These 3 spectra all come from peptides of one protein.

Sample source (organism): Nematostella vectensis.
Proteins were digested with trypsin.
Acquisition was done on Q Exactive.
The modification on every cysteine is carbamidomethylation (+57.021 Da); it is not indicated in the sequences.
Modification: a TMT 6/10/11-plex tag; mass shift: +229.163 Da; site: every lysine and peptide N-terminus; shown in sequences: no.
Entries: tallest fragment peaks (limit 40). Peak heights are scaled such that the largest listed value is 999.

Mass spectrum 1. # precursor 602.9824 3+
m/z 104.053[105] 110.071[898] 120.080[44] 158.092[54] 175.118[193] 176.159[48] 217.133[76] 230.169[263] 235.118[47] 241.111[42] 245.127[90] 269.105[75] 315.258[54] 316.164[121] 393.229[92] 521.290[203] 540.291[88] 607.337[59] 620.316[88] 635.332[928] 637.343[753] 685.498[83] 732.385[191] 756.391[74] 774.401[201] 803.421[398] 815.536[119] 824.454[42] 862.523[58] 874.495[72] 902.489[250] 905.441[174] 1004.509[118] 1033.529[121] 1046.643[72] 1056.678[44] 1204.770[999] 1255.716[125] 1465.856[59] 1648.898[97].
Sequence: YQNPAVMHPFAFR
Assignment confidence: confident, 99%
Alternative assignments: none in contention
What each peak is: 635.332 (b3), 110.071 (immonium H), 637.343 (y5), 803.421 (b5), 230.169 (cleaved tag), 902.489 (b6), 521.290 (b2), 774.401 (y6), 175.118 (y1), 732.385 (b4), 905.441 (y7), 1033.529 (b7), 316.164 (internal PFA), 1004.509 (y8), 104.053 (immonium M), 393.229 (b1), 245.127 (internal PF), 620.316 (y5-17), 540.291 (y4), 217.133 (internal PF-28), 269.105 (internal MH), 874.495 (a6), 607.337 (a3), 158.092 (y1-17), 235.118 (internal HP), 120.080 (immonium F), 241.111 (internal MH-28)

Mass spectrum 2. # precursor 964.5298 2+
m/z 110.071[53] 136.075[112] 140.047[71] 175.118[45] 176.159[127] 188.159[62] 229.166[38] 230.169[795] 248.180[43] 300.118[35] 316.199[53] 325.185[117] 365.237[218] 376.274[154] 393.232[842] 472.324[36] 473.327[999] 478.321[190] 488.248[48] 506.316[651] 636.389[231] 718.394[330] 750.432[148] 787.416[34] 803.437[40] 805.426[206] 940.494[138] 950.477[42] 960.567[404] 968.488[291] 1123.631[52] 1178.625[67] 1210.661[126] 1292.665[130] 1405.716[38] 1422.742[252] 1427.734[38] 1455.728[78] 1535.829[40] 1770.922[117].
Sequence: YLPDSYPLNYPK
Assignment confidence: confident, 99%
Alternative assignments: none in contention
What each peak is: 473.327 (y2), 393.232 (b1), 230.169 (cleaved tag), 506.316 (b2), 960.567 (y6), 718.394 (b4), 968.488 (b6), 1422.742 (y10), 636.389 (y3), 365.237 (a1), 805.426 (b5), 478.321 (a2), 376.274 (y1), 750.432 (y4), 940.494 (a6), 1292.665 (b9), 1210.661 (y8), 325.185 (internal PLN), 136.075 (immonium Y), 1455.728 (b10), 1178.625 (b8), 1123.631 (y7), 488.248 (internal YPLN), 950.477 (b6-18), 1535.829 (y11), 1405.716 (y10-17), 1427.734 (a10), 300.118 (internal PDS), 787.416 (b5-18)

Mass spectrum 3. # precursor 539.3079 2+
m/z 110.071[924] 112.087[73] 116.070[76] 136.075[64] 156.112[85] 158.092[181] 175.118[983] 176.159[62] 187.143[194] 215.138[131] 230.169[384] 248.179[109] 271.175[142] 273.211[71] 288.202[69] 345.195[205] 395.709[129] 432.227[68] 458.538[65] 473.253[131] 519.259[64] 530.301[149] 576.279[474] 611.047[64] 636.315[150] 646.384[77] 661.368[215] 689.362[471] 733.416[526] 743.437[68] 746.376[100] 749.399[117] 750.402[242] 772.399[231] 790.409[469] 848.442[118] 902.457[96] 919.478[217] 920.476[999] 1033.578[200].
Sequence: DSSGITIR
Assignment confidence: confident, 99%
Alternative assignments: none in contention
What each peak is: 175.118 (y1), 733.416 (y7), 576.279 (b4), 689.362 (b5), 790.409 (b6), 230.169 (cleaved tag), 772.399 (b6-18), 661.368 (a5), 345.195 (b1), 187.143 (internal IT-28), 158.092 (y1-17), 530.301 (precursor-18^2), 271.175 (y2-17), 215.138 (internal IT), 646.384 (y6), 112.087 (immonium R-17), 288.202 (y2), 432.227 (b2), 519.259 (b3)

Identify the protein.
peptidylglycine monooxygenase (NEMVEDRAFT_v1g230646, A7SPI1).

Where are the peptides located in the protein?
DSSGITIR (124-131), YQNPAVMHPFAFR (167-179), YLPDSYPLNYPK (287-298).

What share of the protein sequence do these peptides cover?
10% of the sequence (33 out of 317 residues).